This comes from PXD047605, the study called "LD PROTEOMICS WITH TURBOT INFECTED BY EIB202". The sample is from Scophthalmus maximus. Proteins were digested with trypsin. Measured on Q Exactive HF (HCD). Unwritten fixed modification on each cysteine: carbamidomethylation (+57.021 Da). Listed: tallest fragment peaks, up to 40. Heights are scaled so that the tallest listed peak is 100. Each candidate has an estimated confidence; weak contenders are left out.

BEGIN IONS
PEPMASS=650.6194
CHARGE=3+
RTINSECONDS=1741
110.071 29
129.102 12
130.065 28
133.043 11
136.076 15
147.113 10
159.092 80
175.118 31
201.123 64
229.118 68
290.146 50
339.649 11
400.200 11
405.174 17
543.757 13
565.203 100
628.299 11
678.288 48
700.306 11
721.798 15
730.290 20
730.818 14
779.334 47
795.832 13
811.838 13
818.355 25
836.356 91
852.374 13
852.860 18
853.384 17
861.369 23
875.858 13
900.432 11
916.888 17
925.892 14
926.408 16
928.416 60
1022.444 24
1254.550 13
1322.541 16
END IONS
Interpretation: VEVYHDGQWGTICDDR - 99%
Modified residues: only the fixed ones
Chemical formula: C83H120N24O29S
Calculated mass: 1948.8374 Da
Precursor mass error: -0.5 ppm
Cleavages seen: 12 of 15
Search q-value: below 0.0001
Precursor neutral mass: 1948.836 Da
Fragment ions: 565.203 is y4, 836.356 is y7, 159.092 is imm(W), 229.118 is b2, 201.123 is a2, 928.416 is b8, 290.146 is y2, 678.288 is y5, 779.334 is y6, 175.118 is y1, 110.071 is imm(H), 818.355 is y7-H2O, 1022.444 is y8, 861.369 is y14++, 852.860 is y14-NH3++, 916.888 is y15-H2O++, 405.174 is y3, 1322.541 is y11, 136.076 is imm(Y), 721.798 is y12-NH3++, 925.892 is y15++, 852.374 is y14-H2O++, 1254.550 is b11-H2O, 811.838 is y13++, 400.200 is internal-VYH, 339.649 is y5++, 133.043 is imm(C(cam))